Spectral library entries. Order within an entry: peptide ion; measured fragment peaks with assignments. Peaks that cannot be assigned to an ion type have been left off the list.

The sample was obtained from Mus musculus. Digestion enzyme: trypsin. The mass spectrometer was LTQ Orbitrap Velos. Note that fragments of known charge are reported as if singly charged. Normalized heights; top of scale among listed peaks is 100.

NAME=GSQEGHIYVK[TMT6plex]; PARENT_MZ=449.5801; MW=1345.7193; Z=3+
m/z        rel. int.  label
--------------------------------
101.071    16         Q immonium
110.071    19         H immonium
117.066    29         a2
136.076    27         Y immonium
145.061    23         b2
167.093    4          int GH-CO
195.088    14         int GH
198.087    3          int SQ-H2O
216.099    3          int SQ
223.156    4          int HI-CO
230.171    11         cleaved tag
249.160    6          int IY-CO
251.150    4          int HI
255.110    3          b3-H2O
277.155    3          int IY
289.620    3          b6-H2O^2+
306.121    5          int EGH-H2O
308.172    8          int GHI
324.130    21         int EGH
376.277    68         y1
437.214    6          int EGHI
452.191    6          int QEGH
475.345    60         y2
578.230    6          b6-H2O
592.837    16         y8-H2O^2+
596.240    3          b6
638.408    100        y3
709.335    2          b7
751.494    36         y4
888.553    7          y5
945.572    5          y6
1056.606   4          y7-H2O
1074.617   11         y7
1184.660   2          y8-H2O
1185.651   23         y8-NH3
1202.680   3          y8
END
Conf.: 99%

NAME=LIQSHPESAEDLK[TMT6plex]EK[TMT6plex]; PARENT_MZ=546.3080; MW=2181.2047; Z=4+
m/z        rel. int.  label
--------------------------------
101.071    3          Q immonium
102.056    2          E immonium
110.071    9          H immonium
197.104    2          int SH-CO
199.181    89         a2
216.099    2          int QS
225.099    9          int SH
227.102    2          int PE
227.176    19         b2
230.170    3          cleaved tag
242.150    2          int IQ
335.147    9          int QSH-H2O
353.158    16         int QSH
355.235    2          b3
376.277    4          y1
466.241    5          int IQSH
505.318    5          y2
645.885    5          y7^2+
793.448    2          y10-H2O^2+
862.578    4          y3
975.663    11         y4
1377.803   12         y8
1506.848   6          y9
1603.898   100        y10
1722.949   3          y11-H2O
1740.958   20         y11
1938.029   93         y13-H2O
1956.049   80         y13
2051.123   2          y14-H2O
2069.132   63         y14
END
Conf.: 99%

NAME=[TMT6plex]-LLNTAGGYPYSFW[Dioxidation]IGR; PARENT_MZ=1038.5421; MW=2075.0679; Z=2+
m/z        rel. int.  label
--------------------------------
112.088    7          R-NH3 immonium
120.081    5          F immonium
158.092    8          y1-NH3
175.119    20         y1
215.115    7          y2-NH3
230.171    100        cleaved tag
232.141    10         y2
233.129    9          int YP-CO
261.124    6          int YP
269.127    3          int NTA-H2O
287.138    4          int NTA
315.260    45         a1
330.146    7          int PYS-H2O
343.255    68         b1
345.228    5          y3
348.157    11         int PYS
366.144    4          int FW[Dioxidation]
428.343    7          a2
453.176    6          int SFW[Dioxidation]
456.339    24         b2
542.383    4          a3
546.268    73         y4-NH3
563.301    3          y4
570.383    23         b3
643.433    6          a4
671.430    15         b4
713.299    5          int PYSFW[Dioxidation]
742.471    5          b5
797.398    4          y6
799.490    7          b6
856.512    26         b7
991.585    16         a8
1002.541   2          b8-NH3
1019.571   28         b8
1030.029   3          p-NH3^2+
1040.484   7          y8-NH3
1057.510   20         y8
1334.620   23         y11
1405.639   10         y12
1506.702   5          y13
1620.756   16         y14
1733.823   17         y15
2076.085   18         p
END
Conf.: 90%